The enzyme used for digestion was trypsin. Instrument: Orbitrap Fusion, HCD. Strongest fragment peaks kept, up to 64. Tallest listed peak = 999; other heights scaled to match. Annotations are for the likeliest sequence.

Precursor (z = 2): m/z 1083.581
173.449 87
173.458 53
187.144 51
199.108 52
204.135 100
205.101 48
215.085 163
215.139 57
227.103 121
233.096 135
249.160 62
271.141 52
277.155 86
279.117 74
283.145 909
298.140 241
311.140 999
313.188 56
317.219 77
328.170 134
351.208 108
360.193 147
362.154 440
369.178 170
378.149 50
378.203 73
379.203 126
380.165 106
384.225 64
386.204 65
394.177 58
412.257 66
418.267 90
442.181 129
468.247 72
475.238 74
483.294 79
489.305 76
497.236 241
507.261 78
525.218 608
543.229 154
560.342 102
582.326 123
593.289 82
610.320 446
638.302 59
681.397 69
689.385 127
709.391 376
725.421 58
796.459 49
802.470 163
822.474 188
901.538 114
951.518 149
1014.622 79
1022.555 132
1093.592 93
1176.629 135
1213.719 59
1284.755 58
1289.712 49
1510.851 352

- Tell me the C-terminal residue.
  Lysine, i.e. K.

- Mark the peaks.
  187.144 (internal-TI-CO), 199.108 (internal-PE-CO), 204.135 (y2), 205.101 (internal-MT-CO), 215.085 (internal-MT-H2O), 215.139 (internal-TI), 227.103 (internal-PE), 233.096 (internal-MT), 271.141 (internal-AAQ), 279.117 (internal-FM), 283.145 (a2), 298.140 (internal-PEA), 311.140 (b2), 313.188 (internal-AQL), 317.219 (y3), 362.154 (internal-FMT-H2O), 369.178 (internal-PEAA), 380.165 (internal-FMT), 384.225 (internal-AAQL), 412.257 (internal-AQLV), 418.267 (y4), 442.181 (b3), 489.305 (y5), 497.236 (internal-PEAAQ), 525.218 (b4-H2O), 543.229 (b4), 560.342 (y6), 610.320 (internal-PEAAQL), 638.302 (b5-H2O), 689.385 (y7), 802.470 (y8), 901.538 (y9), 1014.622 (y10), 1213.719 (y12), 1284.755 (y13), 1510.851 (y15)

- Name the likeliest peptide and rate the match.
  YFMTIPEAAQLVIEAATIGK [high]

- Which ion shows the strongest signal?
  m/z 311.140, ion b2, the first 2 residues (YF), charge 1+.

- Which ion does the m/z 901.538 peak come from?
  m/z 901.538 is y9: the last 9 residues (VIEAATIGK), charge 1+.